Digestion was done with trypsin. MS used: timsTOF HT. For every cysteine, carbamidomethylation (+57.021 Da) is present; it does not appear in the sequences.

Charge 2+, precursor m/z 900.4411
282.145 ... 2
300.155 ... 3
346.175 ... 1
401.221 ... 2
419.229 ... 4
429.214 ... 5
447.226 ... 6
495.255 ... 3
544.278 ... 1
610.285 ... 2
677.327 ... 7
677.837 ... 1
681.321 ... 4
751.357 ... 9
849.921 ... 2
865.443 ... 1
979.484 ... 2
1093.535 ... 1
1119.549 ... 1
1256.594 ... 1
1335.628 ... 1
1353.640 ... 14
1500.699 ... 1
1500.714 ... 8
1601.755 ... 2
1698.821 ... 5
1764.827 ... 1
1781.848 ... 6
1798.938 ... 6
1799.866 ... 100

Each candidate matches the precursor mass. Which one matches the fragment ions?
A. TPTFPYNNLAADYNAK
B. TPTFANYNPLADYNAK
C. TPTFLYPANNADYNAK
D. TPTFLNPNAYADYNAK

The peptide is TPTFPYNNLAADYNAK (A).

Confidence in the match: secure, 99%
Peaks accounted for: 282.145 -> b3-H2O, 300.155 -> b3, 346.175 -> internal PTF, 419.229 -> a4, 429.214 -> b4-H2O, 447.226 -> b4, 495.255 -> y4, 544.278 -> b5, 610.285 -> y5, 677.327 -> y12++, 681.321 -> y6, 849.921 -> y15++, 865.443 -> y8, 979.484 -> y9, 1093.535 -> y10, 1119.549 -> b10, 1256.594 -> y11, 1335.628 -> y12-H2O, 1353.640 -> y12, 1500.714 -> y13, 1601.755 -> y14, 1698.821 -> y15, 1799.866 -> prec